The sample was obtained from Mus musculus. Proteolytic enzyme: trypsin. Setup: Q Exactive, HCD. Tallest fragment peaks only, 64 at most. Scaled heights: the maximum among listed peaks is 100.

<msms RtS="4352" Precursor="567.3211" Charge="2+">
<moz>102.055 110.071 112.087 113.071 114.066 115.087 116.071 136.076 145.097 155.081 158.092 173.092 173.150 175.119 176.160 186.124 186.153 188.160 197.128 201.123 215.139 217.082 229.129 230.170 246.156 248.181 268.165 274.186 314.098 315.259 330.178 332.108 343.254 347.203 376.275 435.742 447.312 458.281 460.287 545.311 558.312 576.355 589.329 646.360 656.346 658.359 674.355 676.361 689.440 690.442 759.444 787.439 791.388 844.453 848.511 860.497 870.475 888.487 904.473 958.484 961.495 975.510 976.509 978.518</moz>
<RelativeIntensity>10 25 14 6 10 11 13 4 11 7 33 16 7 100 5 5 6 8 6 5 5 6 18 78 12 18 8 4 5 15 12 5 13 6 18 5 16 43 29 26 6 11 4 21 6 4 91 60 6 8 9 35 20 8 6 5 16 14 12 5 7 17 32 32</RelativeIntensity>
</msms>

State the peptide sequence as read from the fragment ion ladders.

The precursor ion at m/z 567.3211 carries charge 2+, so its neutral mass is 1132.628 Da.

Start at 19.018 (water plus a proton) and follow the y series from the C-terminus:
y1 175.119: +156.101 = R
y2 246.156: +71.037 = A
y3 347.203: +101.047 = T
y4 460.287: +113.084 = L/I
y5 589.329: +129.042 = E
y6 676.361: +87.032 = S
y7 791.388: +115.027 = D
Remainder from the last y ion to MH+: 342.25 = L/I with the terminal +229.16

b series, reading in from the N-terminus, initial value a proton (1.007):
b1 343.254: +342.247 = L/I with the terminal +229.16
b2 458.281: +115.027 = D
b3 545.311: +87.030 = S
b4 674.355: +129.044 = E
b5 787.439: +113.084 = L/I
b6 888.487: +101.048 = T
Mass difference, last b ion to MH+ minus H2O: 227.14 = possibly A + R, or L/I + N, or Q + V (order not shown)

(+229.16)-LDSELTAR matches; calculated mass 1132.629 Da. The masses do not tell L from I, so that choice is not read from the ladders.

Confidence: 99%
Peak identities: 175.119 y1 +R, 246.156 y2 +A, 347.203 y3 +T, 460.287 y4 +L, 589.329 y5 +E, 676.361 y6 +S, 791.388 y7 +D, 343.254 b1 +(+229.16)-L, 458.281 b2 +D, 545.311 b3 +S, 674.355 b4 +E, 787.439 b5 +L, 888.487 b6 +T, 158.092 y1-NH3, 229.129 y2-NH3, 330.178 y3-NH3, 656.346 b4-H2O, 870.475 b6-H2O, 315.259 a1, 646.360 a4, 759.444 a5, 860.497 a6, 558.312 precursor-H2O 2+, 145.097 int. TA-CO, 155.081 int. TA-H2O, 173.092 int. TA, 197.128 int. LT-H2O, 215.139 int. LT, 217.082 int. SE, 314.098 int. DSE-H2O, 332.108 int. DSE, 102.055 imm E, 112.087 imm R-NH3, 230.170 cleaved tag